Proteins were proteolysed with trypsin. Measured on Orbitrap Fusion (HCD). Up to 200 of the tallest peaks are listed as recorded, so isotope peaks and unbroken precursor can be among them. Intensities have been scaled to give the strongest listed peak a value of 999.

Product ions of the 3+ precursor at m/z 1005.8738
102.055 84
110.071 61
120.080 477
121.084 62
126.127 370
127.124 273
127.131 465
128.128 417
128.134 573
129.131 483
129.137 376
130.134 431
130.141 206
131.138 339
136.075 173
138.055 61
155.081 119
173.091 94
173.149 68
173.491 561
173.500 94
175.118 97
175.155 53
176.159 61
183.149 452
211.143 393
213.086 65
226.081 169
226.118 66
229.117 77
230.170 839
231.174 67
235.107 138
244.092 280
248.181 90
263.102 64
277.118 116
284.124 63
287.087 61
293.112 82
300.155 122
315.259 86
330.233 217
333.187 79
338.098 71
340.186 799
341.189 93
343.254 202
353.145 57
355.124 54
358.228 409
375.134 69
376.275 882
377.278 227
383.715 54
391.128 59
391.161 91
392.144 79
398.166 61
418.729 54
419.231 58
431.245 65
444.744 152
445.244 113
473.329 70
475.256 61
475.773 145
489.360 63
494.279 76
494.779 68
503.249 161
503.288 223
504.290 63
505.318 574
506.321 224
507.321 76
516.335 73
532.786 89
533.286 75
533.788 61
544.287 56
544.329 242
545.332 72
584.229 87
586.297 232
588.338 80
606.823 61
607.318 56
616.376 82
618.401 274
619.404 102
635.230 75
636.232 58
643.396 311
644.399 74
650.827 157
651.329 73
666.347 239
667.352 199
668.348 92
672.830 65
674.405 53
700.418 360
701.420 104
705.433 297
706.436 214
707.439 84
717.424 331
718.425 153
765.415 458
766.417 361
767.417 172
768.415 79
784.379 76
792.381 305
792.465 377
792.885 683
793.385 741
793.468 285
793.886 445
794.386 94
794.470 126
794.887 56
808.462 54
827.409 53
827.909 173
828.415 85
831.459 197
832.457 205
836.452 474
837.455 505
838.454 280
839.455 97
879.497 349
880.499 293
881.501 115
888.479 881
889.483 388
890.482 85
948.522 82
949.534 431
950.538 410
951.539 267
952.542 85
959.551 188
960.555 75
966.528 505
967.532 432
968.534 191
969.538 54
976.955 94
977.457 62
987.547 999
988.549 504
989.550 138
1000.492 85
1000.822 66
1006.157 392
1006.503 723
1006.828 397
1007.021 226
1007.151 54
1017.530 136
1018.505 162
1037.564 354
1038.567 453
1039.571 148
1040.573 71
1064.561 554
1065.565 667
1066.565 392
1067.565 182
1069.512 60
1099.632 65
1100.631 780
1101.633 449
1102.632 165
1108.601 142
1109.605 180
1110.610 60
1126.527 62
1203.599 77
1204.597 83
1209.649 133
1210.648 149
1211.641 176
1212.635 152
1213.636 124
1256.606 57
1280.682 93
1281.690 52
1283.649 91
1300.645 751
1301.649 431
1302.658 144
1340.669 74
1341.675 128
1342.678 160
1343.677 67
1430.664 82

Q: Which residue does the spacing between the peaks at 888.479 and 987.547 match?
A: Peak-to-peak difference 99.068; matches valine (V), residue mass 99.068.

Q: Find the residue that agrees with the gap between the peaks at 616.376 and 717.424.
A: The spacing comes out at 101.048. That corresponds to threonine (T), residue mass 101.048.

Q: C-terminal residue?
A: R, arginine.

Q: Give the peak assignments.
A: y1 +R = 175.118, y3 +TG = 333.187, y5 +GL = 503.288, y6 +L = 616.376, y7 +T = 717.424, y8 +D = 832.457, y10 +NA = 1017.530, y12 +GE = 1203.599, y13 +P = 1300.645, y13(2+) = 650.827, y20(2+) = 1064.561, b2 +(tmt)-SN = 431.245, b3 +L = 544.329, b4 +V = 643.396, b5 +G = 700.418, b6 +M = 831.459, b7 +G = 888.479, b8 +V = 987.547, b9 +I = 1100.631, a3 = 516.335, a8 = 959.551, int PGE = 284.124, int PLE = 340.186, int PGEN = 398.166, int PLEY = 503.249, int PGENAD = 584.229, immonium E = 102.055, immonium Y = 136.075, intact tag = 230.170, reporter = 126.127, reporter = 127.124, reporter = 127.131, reporter = 128.128, reporter = 128.134, reporter = 129.131, reporter = 129.137, reporter = 130.134, reporter = 130.141, reporter = 131.138, intact tag 13C = 231.174, int PLE 13C = 341.189, y5 13C = 504.290, b3 13C = 545.332, b4 13C = 644.399, y13(2+) 13C = 651.329, b5 13C = 701.420, y7 13C = 718.425, b7 13C = 889.483, b7 13C2 = 890.482, a8 13C = 960.555, b8 13C = 988.549, b8 13C2 = 989.550, b9 13C = 1101.633, b9 13C2 = 1102.632, y12 13C = 1204.597, y13 13C = 1301.649, y13 13C2 = 1302.658

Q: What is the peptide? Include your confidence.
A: (tmt)-SNLVGMGVIPLEYLPGENADTLGLTGR
Conf.: confident
Runners-up: -

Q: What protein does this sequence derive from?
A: Cytoplasmic aconitate hydratase (ACO1, A0A0B8RTY4), residues 806 to 832.